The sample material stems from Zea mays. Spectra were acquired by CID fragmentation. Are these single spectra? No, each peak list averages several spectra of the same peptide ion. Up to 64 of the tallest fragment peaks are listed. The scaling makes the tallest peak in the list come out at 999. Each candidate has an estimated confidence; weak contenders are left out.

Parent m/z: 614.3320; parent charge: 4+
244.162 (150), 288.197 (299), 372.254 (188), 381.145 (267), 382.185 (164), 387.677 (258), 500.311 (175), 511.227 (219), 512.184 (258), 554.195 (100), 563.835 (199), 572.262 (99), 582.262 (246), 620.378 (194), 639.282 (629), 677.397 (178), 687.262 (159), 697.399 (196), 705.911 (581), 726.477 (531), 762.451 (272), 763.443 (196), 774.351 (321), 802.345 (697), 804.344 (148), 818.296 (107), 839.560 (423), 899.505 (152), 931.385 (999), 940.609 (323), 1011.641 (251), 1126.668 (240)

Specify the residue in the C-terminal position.
It is lysine (K).

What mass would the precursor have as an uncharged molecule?
It is 2453.299 Da, since (m/z − 1.00728) × 4 gives that value.

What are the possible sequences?
LMHEAGYELGNLDATLILQKPK, 0.99

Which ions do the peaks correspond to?
244.162 = y2, 372.254 = y3, 500.311 = y4, 726.477 = y6, 839.560 = y7, 940.609 = y8, 1011.641 = y9, 1126.668 = y10, 563.835 = y10²⁺, 620.378 = y11²⁺, 677.397 = y12²⁺, 705.911 = y13²⁺, 762.451 = y14²⁺, 382.185 = b3, 511.227 = b4, 582.262 = b5, 639.282 = b6, 802.345 = b7, 931.385 = b8, 697.399 = y13-NH3²⁺, 774.351 = a7

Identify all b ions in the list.
b3, b4, b5, b6, b7 and b8.

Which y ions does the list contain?
y2, y3, y4, y6, y7, y8, y9, y10, y11, y12, y13 and y14.